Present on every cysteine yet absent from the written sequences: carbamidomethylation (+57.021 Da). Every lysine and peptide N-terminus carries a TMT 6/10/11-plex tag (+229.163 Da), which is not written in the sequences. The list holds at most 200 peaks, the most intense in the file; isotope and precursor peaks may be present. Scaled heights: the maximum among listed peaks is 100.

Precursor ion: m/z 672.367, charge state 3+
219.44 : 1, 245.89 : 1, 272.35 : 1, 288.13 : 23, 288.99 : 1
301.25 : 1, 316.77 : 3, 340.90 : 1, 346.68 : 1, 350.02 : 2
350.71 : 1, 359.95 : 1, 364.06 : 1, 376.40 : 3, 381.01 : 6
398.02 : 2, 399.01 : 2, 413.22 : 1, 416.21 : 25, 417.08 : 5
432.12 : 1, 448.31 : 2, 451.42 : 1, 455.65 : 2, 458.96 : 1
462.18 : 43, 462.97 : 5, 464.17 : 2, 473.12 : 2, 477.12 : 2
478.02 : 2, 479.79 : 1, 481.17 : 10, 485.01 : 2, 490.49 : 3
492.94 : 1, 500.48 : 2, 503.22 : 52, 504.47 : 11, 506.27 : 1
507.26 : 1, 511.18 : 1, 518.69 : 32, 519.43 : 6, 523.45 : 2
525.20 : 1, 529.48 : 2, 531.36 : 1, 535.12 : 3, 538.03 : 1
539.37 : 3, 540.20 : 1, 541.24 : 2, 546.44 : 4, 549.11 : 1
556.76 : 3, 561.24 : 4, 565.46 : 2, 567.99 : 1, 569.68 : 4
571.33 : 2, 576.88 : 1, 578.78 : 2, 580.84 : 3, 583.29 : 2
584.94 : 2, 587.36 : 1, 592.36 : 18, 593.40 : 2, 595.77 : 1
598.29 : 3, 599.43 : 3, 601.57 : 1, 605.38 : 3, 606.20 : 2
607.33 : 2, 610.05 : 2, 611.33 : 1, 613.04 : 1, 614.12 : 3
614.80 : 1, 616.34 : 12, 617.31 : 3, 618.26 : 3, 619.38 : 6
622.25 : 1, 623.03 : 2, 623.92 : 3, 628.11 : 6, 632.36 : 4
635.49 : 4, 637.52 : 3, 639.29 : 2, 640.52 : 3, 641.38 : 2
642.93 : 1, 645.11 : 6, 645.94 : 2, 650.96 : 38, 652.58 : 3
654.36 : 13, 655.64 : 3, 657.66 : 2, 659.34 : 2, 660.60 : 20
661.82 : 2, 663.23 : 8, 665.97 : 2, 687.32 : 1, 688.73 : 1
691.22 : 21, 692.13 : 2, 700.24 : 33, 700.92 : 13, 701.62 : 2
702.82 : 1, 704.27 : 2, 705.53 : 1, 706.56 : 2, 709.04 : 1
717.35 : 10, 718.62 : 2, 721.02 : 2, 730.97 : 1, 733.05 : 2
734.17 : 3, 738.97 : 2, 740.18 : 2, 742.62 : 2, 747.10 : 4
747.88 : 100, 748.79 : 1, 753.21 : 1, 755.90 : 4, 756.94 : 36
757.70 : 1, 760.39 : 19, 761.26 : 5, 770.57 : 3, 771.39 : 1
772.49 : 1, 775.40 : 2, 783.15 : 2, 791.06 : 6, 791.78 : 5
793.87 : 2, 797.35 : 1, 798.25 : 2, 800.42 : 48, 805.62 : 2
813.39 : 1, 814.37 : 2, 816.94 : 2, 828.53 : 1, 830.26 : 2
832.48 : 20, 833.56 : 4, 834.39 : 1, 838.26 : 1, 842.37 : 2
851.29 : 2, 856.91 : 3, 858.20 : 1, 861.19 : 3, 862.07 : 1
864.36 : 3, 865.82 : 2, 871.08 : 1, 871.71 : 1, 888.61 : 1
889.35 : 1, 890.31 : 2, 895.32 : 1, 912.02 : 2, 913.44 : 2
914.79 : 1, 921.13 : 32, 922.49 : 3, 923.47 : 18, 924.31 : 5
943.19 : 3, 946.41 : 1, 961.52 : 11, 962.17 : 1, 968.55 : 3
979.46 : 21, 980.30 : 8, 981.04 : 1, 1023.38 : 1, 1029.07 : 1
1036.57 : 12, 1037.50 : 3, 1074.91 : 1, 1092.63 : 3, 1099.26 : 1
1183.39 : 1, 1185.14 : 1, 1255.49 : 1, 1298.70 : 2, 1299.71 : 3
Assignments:
288.13,y2
416.21,y3
503.22,y4
616.34,y5
717.35,y6
832.48,y7
979.46,y8
1092.63,y9
561.24,b3
632.36,b4
760.39,b5
923.47,b6
1036.57,b7
518.69,b7++
592.36,b8++
700.24,b10++
756.94,b11++
800.42,b12++
921.13,b14++
598.29,y5-H2O
961.52,y8-H2O
481.17,y8-H2O++
691.22,b10-H2O++
747.88,b11-H2O++
462.18,a2
417.08,y3 13C
617.31,y5 13C
761.26,b5 13C
833.56,y7 13C
924.31,b6 13C
980.30,y8 13C
1037.50,b7 13C
Potential peptides: {"LM[+15.9949]AAQYLFDTISQLR": "99%"}
Calculated mass: 2014.0760 Da
Matched intensity: 60%
Cleavages seen: 12 of 14
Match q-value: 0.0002
Taxon: Paratrimastix pyriformis
Neutral mass: 2014.079 Da

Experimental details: Source organism: Paratrimastix pyriformis. Sample details: material: cells; tmt channels: differential centrifugation subcellular fractions (LOPIT). Enzyme used for proteolysis: trypsin. MS/MS on Orbitrap Fusion, fragmentation by CID. Fragment tolerance: 0.5 m/z.